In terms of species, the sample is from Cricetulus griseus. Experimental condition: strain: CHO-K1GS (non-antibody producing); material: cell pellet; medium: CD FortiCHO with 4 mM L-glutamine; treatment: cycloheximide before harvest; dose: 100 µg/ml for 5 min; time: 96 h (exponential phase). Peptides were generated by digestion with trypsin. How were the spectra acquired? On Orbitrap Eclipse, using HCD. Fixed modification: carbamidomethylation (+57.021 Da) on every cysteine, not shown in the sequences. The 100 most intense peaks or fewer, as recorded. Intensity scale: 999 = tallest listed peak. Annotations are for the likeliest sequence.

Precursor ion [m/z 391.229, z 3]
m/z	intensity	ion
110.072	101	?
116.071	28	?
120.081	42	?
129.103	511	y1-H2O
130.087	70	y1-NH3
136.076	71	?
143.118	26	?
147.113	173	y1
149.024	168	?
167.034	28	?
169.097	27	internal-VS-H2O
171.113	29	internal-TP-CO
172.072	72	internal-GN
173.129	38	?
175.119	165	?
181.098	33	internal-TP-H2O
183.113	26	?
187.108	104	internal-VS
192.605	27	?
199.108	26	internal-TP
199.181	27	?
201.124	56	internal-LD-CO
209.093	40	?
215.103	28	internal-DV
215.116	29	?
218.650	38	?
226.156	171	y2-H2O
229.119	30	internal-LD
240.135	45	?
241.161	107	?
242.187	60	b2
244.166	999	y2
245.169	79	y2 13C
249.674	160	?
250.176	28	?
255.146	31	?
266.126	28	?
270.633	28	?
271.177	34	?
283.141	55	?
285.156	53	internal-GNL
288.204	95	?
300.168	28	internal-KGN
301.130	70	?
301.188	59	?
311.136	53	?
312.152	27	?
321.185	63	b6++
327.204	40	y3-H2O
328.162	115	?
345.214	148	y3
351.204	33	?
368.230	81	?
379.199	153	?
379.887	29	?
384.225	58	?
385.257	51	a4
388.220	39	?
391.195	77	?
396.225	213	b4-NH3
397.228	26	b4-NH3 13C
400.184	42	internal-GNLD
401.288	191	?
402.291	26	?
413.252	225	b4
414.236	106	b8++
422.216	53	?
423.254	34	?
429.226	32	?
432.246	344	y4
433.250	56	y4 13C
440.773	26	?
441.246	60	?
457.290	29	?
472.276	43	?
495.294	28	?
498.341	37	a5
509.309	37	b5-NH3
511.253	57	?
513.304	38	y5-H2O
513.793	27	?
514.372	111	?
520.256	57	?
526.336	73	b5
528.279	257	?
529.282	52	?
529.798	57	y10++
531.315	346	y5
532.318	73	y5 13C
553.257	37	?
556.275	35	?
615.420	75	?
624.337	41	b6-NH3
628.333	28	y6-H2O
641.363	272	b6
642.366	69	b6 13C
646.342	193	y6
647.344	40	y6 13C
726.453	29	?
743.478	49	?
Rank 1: IKGNLDVSTPK (very high, 99%)
Mods: none | Monoisotopic mass: 1170.6608 Da | Intensity explained: 59% | Backbone bonds with an ion: 9 of 10 | Observed mass: 1170.665 Da | Order not shown by the fragments: G3-N4